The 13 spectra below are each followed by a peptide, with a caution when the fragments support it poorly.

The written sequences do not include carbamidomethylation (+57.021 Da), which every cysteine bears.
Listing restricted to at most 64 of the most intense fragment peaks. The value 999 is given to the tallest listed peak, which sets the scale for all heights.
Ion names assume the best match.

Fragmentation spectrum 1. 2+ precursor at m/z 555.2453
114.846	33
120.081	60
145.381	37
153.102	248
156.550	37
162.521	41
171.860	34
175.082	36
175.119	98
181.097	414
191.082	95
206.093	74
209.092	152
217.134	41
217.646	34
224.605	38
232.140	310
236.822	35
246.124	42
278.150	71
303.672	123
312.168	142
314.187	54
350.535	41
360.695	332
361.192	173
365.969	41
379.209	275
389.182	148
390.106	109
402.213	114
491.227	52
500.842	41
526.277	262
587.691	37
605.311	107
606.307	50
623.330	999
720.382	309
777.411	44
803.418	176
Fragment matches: no ion series assigned
Candidate sequences: no reliable match

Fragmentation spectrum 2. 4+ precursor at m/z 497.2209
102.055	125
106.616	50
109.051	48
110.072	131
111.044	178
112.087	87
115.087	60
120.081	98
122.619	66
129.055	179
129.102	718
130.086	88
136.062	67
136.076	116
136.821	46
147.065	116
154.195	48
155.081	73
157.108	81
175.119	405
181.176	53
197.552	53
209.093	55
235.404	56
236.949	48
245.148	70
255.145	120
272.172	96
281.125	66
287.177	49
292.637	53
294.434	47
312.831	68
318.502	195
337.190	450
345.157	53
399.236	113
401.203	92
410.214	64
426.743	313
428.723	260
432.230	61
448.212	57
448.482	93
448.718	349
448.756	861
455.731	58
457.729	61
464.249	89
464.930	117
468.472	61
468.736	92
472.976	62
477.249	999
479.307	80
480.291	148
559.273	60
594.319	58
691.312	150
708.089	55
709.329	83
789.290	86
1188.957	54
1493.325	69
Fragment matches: no ion series assigned
Candidate sequences: no reliable match

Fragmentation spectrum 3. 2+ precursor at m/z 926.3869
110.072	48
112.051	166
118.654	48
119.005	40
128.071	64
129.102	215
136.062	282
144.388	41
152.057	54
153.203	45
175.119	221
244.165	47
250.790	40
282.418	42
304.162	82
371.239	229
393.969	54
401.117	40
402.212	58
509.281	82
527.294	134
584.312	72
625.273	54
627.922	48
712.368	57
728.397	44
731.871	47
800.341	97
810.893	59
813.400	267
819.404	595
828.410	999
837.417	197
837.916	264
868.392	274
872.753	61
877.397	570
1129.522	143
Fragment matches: no ion series assigned
Candidate sequences: no peptide assigned

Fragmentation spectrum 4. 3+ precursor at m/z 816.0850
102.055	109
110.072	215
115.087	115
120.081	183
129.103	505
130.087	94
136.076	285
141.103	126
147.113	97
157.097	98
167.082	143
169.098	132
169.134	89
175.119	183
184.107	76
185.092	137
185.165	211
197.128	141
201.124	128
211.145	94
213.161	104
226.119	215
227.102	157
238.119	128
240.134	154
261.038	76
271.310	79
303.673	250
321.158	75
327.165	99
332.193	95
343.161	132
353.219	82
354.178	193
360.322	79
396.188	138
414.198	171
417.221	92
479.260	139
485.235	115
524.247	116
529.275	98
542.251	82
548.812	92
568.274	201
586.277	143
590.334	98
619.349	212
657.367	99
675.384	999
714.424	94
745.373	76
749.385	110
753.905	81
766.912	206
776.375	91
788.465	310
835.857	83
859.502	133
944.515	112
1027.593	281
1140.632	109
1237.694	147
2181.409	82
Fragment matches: no ion series assigned
Candidate sequences: no reliable match

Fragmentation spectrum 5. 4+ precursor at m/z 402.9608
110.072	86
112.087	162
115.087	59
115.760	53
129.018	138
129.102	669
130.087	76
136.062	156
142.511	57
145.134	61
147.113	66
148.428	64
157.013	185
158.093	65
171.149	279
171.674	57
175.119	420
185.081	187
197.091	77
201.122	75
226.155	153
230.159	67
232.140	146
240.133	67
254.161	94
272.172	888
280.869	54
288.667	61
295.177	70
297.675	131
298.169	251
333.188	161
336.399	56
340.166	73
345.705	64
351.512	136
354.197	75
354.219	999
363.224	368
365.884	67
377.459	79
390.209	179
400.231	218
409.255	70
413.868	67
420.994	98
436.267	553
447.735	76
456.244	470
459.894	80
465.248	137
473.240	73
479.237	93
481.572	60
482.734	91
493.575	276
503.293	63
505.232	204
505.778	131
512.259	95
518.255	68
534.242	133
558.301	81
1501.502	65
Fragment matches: no ion series assigned
Candidate sequences: no confident match

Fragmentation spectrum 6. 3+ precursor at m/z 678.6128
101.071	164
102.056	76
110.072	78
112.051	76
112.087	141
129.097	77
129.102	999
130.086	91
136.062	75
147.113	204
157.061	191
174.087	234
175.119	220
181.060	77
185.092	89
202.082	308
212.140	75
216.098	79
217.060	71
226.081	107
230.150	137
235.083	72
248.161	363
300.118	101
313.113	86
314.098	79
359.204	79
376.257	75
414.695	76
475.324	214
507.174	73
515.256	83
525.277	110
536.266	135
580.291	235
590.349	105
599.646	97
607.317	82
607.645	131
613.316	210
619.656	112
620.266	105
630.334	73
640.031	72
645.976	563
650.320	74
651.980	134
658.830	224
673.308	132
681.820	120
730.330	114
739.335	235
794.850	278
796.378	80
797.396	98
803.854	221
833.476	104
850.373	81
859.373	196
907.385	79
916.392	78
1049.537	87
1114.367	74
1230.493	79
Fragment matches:
147.113	y1
248.161	y2
376.257	y3
475.324	y4
590.349	y5
833.476	y7
1049.537	y9
525.277	y9++
202.082	b2
129.102	y1-H2O
130.086	y1-NH3
230.150	y2-H2O
681.820	y12-H3PO4++
739.335	y13-H3PO4++
803.854	y14-H3PO4++
313.113	b3-NH3
174.087	a2
101.071	imm Q
102.056	imm E
Candidate sequences:
- NSQEDS[Phospho]EDSEDKDVKTK (very strong, 98%)

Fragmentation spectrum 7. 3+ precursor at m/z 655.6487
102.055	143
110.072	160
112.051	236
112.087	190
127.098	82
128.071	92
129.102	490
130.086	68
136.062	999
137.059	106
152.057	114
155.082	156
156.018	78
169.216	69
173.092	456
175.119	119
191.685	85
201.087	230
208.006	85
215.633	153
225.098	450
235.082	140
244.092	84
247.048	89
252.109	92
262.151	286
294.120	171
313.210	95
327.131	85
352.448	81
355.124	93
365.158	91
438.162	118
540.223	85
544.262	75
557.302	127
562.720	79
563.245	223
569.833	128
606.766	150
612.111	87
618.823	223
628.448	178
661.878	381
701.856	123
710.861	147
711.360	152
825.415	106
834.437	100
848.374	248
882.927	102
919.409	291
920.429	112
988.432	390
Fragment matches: no ion series assigned
Candidate sequences: unidentified

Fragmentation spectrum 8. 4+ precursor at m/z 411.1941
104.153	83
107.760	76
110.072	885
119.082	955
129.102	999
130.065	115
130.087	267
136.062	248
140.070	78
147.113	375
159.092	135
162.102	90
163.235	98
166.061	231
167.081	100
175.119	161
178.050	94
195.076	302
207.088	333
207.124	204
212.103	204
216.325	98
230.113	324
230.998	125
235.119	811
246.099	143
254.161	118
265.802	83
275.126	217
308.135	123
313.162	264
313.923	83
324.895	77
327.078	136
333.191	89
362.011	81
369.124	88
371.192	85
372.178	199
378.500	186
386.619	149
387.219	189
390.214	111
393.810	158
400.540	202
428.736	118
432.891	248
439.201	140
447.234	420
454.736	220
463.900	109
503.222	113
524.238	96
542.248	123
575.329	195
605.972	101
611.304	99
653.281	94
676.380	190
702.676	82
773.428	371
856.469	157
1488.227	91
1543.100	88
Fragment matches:
147.113	y1
333.191	y2
390.214	y3
447.234	y4
575.329	y5
676.380	y6
773.428	y7
387.219	y7++
439.201	y11+++
230.113	b2
129.102	y1-H2O
130.087	y1-NH3
856.469	y8-H3PO4
428.736	y8-H3PO4++
212.103	b2-H2O
372.178	int PHH
110.072	imm H
159.092	imm W
Candidate sequences:
- TQPHHST[Phospho]PTKGGWK (strong, 95%)

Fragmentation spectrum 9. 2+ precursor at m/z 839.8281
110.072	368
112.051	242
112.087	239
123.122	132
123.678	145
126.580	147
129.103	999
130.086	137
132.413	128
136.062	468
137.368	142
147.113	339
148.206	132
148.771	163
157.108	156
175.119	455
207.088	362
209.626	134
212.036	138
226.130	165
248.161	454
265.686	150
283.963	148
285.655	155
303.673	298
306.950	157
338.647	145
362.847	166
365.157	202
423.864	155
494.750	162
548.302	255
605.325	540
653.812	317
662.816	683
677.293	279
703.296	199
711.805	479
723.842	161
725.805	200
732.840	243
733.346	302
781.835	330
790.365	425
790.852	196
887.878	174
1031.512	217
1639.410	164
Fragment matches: no ion series assigned
Candidate sequences: unassigned

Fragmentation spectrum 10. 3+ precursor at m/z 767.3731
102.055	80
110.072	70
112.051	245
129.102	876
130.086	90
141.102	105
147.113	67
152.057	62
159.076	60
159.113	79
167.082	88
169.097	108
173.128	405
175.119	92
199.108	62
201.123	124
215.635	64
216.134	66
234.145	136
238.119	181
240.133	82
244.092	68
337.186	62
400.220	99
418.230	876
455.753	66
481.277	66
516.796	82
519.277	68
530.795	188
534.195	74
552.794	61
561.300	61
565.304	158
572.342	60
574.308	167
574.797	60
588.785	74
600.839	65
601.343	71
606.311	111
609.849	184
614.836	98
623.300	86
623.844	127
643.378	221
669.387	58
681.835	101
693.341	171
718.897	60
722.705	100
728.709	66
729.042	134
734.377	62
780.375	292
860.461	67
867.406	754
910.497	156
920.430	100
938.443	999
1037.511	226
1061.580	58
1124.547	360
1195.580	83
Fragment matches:
147.113	y1
234.145	y2
418.230	y4
519.277	y5
606.311	y6
693.341	y7
780.375	y8
867.406	y9
938.443	y10
1037.511	y11
1124.547	y12
1195.580	y13
201.123	b2
572.342	b5
643.378	b6
588.785	b11++
681.835	b13++
129.102	y1-H2O
130.086	y1-NH3
216.134	y2-H2O
400.220	y4-H2O
920.430	y10-H2O
910.497	b9-H3PO4
455.753	b9-H3PO4++
623.300	b12-H2O++
173.128	a2
141.102	int AP-CO
159.076	int AS
169.097	int AP
199.108	int PT
534.195	int PTS[Phospho]PA
Candidate sequences:
- SLKKDAPTS[Phospho]PASVASSSSTPSSK (moderate, 80%)
- SLKKDAPT[Phospho]SPASVASSSSTPSSK (very weak, 20%)

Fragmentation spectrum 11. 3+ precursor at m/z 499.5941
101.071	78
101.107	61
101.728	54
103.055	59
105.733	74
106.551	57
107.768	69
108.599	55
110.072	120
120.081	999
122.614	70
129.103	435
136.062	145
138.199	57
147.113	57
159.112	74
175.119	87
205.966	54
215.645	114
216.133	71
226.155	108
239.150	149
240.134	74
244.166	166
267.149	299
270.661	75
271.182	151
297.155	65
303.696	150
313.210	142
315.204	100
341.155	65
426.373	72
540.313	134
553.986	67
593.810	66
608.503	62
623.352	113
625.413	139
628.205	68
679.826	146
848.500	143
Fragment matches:
147.113	y1
244.166	y2
315.204	y3
540.313	y5
270.661	y5++
129.103	y1-H2O
226.155	y2-H2O
623.352	y6-H3PO4
848.500	y8-H3PO4
267.149	a2
297.155	int PQA
101.071	imm Q
101.107	imm K
120.081	imm F
Candidate sequences:
- FFQKPKT[Phospho]PQAPK (very strong, 99%)

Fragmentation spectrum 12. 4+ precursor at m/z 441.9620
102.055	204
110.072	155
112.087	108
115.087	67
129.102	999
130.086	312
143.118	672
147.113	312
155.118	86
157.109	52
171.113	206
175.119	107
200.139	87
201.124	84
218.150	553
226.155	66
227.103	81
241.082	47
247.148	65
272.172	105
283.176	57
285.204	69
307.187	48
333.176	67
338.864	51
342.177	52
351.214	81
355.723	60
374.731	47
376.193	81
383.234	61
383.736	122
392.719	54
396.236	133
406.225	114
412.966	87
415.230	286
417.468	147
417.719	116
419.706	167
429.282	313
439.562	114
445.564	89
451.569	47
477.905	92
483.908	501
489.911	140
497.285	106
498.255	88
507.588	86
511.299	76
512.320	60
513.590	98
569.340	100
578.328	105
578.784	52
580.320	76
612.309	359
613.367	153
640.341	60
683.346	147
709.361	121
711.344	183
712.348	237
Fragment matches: no ion series assigned
Candidate sequences: no reliable match

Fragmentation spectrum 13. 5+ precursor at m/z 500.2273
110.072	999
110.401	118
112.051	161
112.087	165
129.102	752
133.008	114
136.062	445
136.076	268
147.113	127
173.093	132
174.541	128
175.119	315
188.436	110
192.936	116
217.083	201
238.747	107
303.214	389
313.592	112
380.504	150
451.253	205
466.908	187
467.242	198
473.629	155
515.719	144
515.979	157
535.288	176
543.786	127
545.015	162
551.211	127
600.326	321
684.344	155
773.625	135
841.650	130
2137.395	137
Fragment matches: no ion series assigned
Candidate sequences: no peptide assigned

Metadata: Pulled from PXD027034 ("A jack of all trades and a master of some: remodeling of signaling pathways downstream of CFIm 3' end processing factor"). Sample source (organism): Homo sapiens. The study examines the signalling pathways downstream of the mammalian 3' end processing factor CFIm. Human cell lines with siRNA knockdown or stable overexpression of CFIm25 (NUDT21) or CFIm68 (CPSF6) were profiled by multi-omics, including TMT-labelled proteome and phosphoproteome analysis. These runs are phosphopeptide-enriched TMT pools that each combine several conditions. The instrument used was Q Exactive HF.